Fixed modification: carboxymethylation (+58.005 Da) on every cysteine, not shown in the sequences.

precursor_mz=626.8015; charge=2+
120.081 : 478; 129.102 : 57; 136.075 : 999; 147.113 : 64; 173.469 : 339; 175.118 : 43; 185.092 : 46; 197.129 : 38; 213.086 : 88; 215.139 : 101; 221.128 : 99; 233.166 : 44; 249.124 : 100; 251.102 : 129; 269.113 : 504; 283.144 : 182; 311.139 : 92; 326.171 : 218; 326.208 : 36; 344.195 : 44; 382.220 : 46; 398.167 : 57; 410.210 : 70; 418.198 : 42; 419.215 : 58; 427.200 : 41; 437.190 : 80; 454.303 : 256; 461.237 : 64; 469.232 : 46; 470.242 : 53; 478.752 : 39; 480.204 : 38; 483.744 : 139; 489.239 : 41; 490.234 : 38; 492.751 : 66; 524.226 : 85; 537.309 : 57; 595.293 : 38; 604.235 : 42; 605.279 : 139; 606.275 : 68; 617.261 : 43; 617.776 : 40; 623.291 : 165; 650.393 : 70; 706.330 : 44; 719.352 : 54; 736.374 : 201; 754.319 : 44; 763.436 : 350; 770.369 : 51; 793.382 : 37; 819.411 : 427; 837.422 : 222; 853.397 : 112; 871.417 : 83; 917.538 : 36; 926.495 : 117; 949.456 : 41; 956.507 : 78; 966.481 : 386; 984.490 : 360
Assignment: GNHQSVLTFYS, confident, 99%
Molecular formula: C56H81N15O18
Theoretical neutral mass: 1251.5884 Da
Cleavages seen: 6 of 10
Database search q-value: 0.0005
Observed mass: 1251.588 Da
Residues whose order the peaks leave open: G1-Q4, Y10-S11
Peak annotations: F immonium (120.08), Y immonium (136.08), internal-LT-H2O (197.13), internal-LT (215.14), internal-TF-CO (221.13), internal-TF (249.12), y2-H2O (251.10), y2 (269.11), internal-FY-CO (283.14), internal-FY (311.14), y3-H2O (398.17), b8-H2O++ (410.21), b8++ (419.22), b4 (437.19), b9-H2O++ (483.74), b9++ (492.75), b5 (524.23), a6 (595.29), b6-H2O (605.28), b6 (623.29), b7-NH3 (719.35), b7 (736.37), b8-H2O (819.41), b8 (837.42), b9-H2O (966.48), b9 (984.49)

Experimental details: The sample was taken from Sus scrofa. The sample: material: vocal fold; treatment: decellularized. Protein cleavage by trypsin. The instrument was Orbitrap Fusion.